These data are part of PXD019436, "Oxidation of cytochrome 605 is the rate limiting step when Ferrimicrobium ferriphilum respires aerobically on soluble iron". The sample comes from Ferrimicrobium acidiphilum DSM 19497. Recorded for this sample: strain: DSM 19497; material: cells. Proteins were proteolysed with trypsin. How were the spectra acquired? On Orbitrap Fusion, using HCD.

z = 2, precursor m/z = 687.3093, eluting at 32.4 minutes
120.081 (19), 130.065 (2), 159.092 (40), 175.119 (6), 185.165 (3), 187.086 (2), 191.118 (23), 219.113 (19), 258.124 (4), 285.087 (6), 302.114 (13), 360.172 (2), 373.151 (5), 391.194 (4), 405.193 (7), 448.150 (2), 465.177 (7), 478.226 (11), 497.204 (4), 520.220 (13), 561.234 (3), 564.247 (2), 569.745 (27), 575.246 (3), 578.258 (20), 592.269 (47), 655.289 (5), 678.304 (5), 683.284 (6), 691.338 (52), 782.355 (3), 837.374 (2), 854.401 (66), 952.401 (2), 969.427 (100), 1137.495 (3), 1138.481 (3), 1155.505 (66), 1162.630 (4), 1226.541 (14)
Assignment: FAWDYVNSTDR
How sure: very strong, 99%
PTMs: none
Molecular formula: C62H84N16O20
Precursor mass error: -0.5 ppm
Share of listed intensity explained: 95%
Bonds covered: 9 of 10
From protein: Putative formate dehydrogenase (FEAC_13830, A0A0D8FUU6)
Protein positions: 304-314
Taxon: Ferrimicrobium acidiphilum
Measured neutral mass: 1372.604 Da
Order not shown by the fragments: T9-D10
Identified fragments: {"120.081": "Imm-F", "159.092": "Imm-W", "175.119": "y1", "191.118": "a2", "219.113": "b2", "258.124": "int. AW", "302.114": "int. WD", "373.151": "int. AWD", "391.194": "y3", "405.193": "b3", "465.177": "int. WDY", "478.226": "y4", "520.220": "b4", "564.247": "int. WDYV", "569.745": "y9-NH3^2", "575.246": "y5-NH3", "578.258": "y9^2", "592.269": "y5", "655.289": "a5", "678.304": "precursor-H2O^2", "683.284": "b5", "691.338": "y6", "782.355": "b6", "837.374": "y7-NH3", "854.401": "y7", "952.401": "y8-NH3", "969.427": "y8", "1137.495": "y9-H2O", "1138.481": "y9-NH3", "1155.505": "y9", "1226.541": "y10"}